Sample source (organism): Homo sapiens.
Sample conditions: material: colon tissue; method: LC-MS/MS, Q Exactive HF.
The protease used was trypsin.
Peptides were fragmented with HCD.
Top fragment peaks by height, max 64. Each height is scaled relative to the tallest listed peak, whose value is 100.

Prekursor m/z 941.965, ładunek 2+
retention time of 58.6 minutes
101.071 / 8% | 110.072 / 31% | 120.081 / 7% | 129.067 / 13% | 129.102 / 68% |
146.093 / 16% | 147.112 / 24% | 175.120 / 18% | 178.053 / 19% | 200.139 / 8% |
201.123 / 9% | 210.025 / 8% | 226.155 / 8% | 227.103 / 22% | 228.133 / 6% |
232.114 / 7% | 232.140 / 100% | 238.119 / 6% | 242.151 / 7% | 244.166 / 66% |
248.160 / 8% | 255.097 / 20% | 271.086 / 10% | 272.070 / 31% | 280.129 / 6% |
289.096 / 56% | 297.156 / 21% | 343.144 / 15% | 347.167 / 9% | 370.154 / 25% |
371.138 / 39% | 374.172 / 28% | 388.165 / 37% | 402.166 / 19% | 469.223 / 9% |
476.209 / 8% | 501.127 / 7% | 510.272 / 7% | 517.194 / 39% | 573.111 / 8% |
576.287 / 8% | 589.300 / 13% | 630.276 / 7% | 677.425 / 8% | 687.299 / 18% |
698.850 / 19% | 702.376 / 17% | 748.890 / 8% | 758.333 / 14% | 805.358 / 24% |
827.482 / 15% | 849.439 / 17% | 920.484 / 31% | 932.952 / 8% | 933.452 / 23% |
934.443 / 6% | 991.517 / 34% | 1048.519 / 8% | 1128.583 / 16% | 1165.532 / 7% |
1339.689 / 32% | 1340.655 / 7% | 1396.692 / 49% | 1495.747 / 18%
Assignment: QC[+57.0215]VVGPNHAAFLLEDGR
P(correct): 0.99
Formula: C81H127N25O25S
Cleavages seen: 14 of 16
From protein: E3 ubiquitin-protein ligase UBR5 (UBR5, O95071)
Observed mass: 1881.915 Da
Matched peaks:
101.071 → a1
110.072 → imm H
120.081 → imm F
175.120 → y1
232.140 → y2
271.086 → b2-H2O
272.070 → b2-NH3
289.096 → b2
347.167 → y3
370.154 → b3-H2O
371.138 → b3-NH3
388.165 → b3
469.223 → b4-H2O
476.209 → y4
589.300 → y5
698.850 → y13²⁺
702.376 → y6
849.439 → y7
920.484 → y8
932.952 → prec-H2O²⁺
933.452 → prec-NH3²⁺
991.517 → y9
1128.583 → y10
1339.689 → y12
1396.692 → y13
1495.747 → y14